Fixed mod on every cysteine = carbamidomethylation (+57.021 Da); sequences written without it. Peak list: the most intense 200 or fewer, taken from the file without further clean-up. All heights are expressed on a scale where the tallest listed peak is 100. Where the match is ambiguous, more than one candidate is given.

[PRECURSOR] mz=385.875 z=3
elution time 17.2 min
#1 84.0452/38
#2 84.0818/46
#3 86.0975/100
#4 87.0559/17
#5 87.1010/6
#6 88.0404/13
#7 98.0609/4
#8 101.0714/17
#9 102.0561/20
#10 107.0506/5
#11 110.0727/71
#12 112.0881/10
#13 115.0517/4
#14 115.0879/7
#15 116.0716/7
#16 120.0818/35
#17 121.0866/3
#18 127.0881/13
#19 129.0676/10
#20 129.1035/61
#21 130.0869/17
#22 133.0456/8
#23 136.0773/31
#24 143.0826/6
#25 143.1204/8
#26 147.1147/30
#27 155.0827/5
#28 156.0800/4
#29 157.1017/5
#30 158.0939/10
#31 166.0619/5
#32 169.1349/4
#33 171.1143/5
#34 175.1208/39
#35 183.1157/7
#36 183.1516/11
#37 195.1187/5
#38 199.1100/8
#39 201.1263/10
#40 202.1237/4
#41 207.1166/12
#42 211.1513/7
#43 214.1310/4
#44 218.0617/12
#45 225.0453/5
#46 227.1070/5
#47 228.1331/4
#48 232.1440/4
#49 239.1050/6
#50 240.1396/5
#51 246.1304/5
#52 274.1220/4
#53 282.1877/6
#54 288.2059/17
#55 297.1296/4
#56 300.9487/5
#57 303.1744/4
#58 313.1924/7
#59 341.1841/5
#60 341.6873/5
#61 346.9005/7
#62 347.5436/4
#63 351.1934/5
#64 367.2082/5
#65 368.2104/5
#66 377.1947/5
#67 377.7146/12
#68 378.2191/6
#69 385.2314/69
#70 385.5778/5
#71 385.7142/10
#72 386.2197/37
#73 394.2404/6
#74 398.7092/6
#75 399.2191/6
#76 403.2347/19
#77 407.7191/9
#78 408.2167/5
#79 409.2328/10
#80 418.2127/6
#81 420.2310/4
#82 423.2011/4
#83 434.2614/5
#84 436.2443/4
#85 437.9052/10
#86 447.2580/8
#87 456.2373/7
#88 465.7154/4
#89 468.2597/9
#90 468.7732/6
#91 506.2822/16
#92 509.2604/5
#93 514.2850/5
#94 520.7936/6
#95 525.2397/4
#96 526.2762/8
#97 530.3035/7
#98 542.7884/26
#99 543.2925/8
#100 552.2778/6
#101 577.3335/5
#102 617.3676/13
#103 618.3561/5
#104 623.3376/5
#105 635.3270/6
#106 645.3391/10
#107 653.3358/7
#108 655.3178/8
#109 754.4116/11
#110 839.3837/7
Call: AGCIHGLSNVK
Posterior probability: 90%
Close rivals: none
Mods: only the fixed ones
Molecular formula: C48H82N16O15S
Monoisotopic mass: 1154.5866 Da
Backbone bonds with an ion: 7 of 10
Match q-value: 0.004
Source protein: Isocitrate dehydrogenase [NADP], mitochondrial (IDH2, P48735)
Location: 416-426
Protein's organism: Homo sapiens
Order taken from the database: G6-L7, S8-V10
Peak annotations:
84.0818  imm K-NH3
86.0975  imm L/I
87.0559  imm N
87.1010  imm L/I isotope
101.0714  a2
110.0727  imm H
129.0676  b2
129.1035  y1-H2O
130.0869  y1-NH3
133.0456  imm C(cam)
147.1147  y1
377.7146  y7++
378.2191  y7++ isotope
434.2614  y8++
447.2580  y4
514.2850  y9++
542.7884  y10++
543.2925  y10++ isotope
617.3676  y6

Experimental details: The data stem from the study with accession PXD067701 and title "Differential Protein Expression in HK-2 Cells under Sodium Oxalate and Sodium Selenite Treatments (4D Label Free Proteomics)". The sample derives from Homo sapiens. Proteins were cut into peptides with trypsin. The instrument was Q Exactive, and the fragmentation method was HCD.